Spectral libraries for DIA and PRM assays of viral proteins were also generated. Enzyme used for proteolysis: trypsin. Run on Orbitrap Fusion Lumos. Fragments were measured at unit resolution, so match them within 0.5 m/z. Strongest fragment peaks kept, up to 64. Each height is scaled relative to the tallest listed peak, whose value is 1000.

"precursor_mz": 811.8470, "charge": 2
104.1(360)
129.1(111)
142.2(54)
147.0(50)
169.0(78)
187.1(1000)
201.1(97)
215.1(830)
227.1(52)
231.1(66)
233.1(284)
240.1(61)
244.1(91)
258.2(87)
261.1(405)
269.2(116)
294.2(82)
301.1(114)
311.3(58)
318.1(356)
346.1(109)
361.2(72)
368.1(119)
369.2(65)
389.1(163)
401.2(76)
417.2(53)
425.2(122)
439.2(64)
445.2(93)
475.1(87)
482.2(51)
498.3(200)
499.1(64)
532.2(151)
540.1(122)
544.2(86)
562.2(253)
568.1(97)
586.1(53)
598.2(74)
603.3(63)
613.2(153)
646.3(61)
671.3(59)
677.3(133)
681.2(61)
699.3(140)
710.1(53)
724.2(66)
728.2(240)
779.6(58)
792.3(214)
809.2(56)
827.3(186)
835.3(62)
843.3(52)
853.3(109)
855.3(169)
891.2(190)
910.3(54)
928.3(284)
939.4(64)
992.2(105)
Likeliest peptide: DVMEGVTVDDHMM[Oxidation]K (0.85); DVMEGVTVDDHM[Oxidation]MK (0.10)
Localization is not certain.
Formula: C65H107N17O25S3 | Calculated mass: 1621.6786 Da | Precursor mass error: +0.5 ppm | Intensity explained: 51% | Backbone bonds with an ion: 11 of 13 | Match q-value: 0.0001 | Observed mass: 1621.679 Da | Order not shown by the fragments: D1-V2, V6-T7
Peaks accounted for (first sequence):
104.1(360) (imm M)
129.1(111) (y1-H2O)
142.2(54) (n/a)
147.0(50) (y1)
169.0(78) (n/a)
187.1(1000) (a2)
201.1(97) (n/a)
215.1(830) (b2)
227.1(52) (n/a)
231.1(66) (n/a)
233.1(284) (n/a)
240.1(61) (n/a)
244.1(91) (n/a)
258.2(87) (n/a)
261.1(405) (n/a)
269.2(116) (n/a)
294.2(82) (y2)
301.1(114) (n/a)
311.3(58) (n/a)
318.1(356) (a3)
346.1(109) (b3)
361.2(72) (n/a)
368.1(119) (n/a)
369.2(65) (n/a)
389.1(163) (n/a)
401.2(76) (n/a)
417.2(53) (n/a)
425.2(122) (y3)
439.2(64) (n/a)
445.2(93) (n/a)
475.1(87) (b4)
482.2(51) (n/a)
498.3(200) (n/a)
499.1(64) (n/a)
532.2(151) (b5)
540.1(122) (n/a)
544.2(86) (y4-H2O)
562.2(253) (y4)
568.1(97) (n/a)
586.1(53) (n/a)
598.2(74) (n/a)
603.3(63) (a6)
613.2(153) (b6-H2O)
646.3(61) (n/a)
671.3(59) (n/a)
677.3(133) (y5)
681.2(61) (n/a)
699.3(140) (n/a)
710.1(53) (n/a)
724.2(66) (n/a)
728.2(240) (n/a)
779.6(58) (n/a)
792.3(214) (y6)
809.2(56) (n/a)
827.3(186) (n/a)
835.3(62) (n/a)
843.3(52) (n/a)
853.3(109) (n/a)
855.3(169) (n/a)
891.2(190) (y7)
910.3(54) (n/a)
928.3(284) (b9-H2O)
939.4(64) (n/a)
992.2(105) (n/a)